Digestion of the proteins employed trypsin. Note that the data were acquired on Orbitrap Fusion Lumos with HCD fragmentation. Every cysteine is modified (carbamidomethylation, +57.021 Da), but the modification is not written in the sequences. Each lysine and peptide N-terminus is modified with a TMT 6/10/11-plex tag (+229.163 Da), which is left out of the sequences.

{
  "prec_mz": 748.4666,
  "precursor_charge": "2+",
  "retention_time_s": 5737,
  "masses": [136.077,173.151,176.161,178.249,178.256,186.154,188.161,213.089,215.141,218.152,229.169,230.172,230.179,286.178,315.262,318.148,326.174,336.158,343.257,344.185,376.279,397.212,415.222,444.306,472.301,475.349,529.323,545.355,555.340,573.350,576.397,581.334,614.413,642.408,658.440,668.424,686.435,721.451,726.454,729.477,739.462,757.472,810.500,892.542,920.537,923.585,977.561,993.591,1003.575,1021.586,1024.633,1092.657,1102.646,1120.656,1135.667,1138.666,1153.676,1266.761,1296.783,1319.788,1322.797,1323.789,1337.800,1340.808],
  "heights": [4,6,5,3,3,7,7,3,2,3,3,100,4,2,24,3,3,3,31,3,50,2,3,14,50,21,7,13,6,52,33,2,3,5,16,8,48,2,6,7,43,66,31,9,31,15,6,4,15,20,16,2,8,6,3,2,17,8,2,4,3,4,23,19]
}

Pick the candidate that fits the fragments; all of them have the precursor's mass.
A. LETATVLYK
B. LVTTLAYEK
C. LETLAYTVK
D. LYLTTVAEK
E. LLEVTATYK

C fits best.

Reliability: 99%
Peaks accounted for: 376.279 [y1] | 475.349 [y2] | 576.397 [y3] | 739.462 [y4] | 810.500 [y5] | 923.585 [y6] | 1024.633 [y7] | 1153.676 [y8] | 343.257 [b1] | 472.301 [b2] | 573.350 [b3] | 686.435 [b4] | 757.472 [b5] | 920.537 [b6] | 1021.586 [b7] | 1120.656 [b8] | 721.451 [y4-H2O] | 1135.667 [y8-H2O] | 555.340 [b3-H2O] | 668.424 [b4-H2O] | 1003.575 [b7-H2O] | 1102.646 [b8-H2O] | 315.262 [a1] | 444.306 [a2] | 545.355 [a3] | 658.440 [a4] | 729.477 [a5] | 892.542 [a6] | 993.591 [a7] | 1092.657 [a8] | 215.141 [internal TL] | 286.178 [internal TLA] | 318.148 [internal AYT-H2O] | 326.174 [internal ETL-H2O] | 336.158 [internal AYT] | 344.185 [internal ETL] | 415.222 [internal ETLA] | 136.077 [imm. Y] | 230.172 [whole tag]